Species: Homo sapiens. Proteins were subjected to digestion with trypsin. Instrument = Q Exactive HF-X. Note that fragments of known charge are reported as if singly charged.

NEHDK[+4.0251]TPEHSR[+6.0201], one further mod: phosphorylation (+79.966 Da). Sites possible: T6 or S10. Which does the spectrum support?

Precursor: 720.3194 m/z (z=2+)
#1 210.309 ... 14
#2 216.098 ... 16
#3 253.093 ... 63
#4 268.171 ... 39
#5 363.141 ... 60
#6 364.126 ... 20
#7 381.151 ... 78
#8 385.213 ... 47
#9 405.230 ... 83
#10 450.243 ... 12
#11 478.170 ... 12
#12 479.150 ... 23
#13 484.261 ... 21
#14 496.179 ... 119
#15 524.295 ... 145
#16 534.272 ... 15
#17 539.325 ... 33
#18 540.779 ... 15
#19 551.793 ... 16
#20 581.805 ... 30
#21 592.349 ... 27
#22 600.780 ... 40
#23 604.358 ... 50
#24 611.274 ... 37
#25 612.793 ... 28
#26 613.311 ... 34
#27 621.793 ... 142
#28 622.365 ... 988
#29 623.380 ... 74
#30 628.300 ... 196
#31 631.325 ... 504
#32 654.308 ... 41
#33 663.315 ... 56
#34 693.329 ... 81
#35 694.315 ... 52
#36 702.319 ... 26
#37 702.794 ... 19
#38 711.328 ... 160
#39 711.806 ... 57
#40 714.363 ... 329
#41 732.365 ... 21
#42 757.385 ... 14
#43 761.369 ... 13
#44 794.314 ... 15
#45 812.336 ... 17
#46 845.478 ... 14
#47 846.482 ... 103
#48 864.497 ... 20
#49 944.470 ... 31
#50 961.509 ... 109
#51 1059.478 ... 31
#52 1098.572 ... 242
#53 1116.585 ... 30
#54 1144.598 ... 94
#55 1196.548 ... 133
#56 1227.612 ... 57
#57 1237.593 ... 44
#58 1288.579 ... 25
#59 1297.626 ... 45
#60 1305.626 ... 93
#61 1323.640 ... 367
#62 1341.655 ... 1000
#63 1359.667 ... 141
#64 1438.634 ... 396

The site is T6, and the peptide is written NEHDK[+4.0251]T[+79.9663]PEHSR[+6.0201]. T6, not S10, is consistent with y2 at 268.171, y3 at 405.230 and y5 at 631.325.

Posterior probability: 99%
Interpreted peaks:
mz,ion
216.098,a2
268.171,y2
363.141,b3-18
364.126,b3-17
381.151,b3
385.213,HDK[+4.0251] internal
405.230,y3
478.170,b4-18
479.150,b4-17
496.179,b4
534.272,y4
611.274,b5-17
613.311,y5-18
628.300,b5
631.325,y5
711.806,prec-17^2
714.363,y6-98
812.336,y6
846.482,y7-98
961.509,y8-98
1059.478,y8
1098.572,y9-98
1196.548,y9
1227.612,y10-98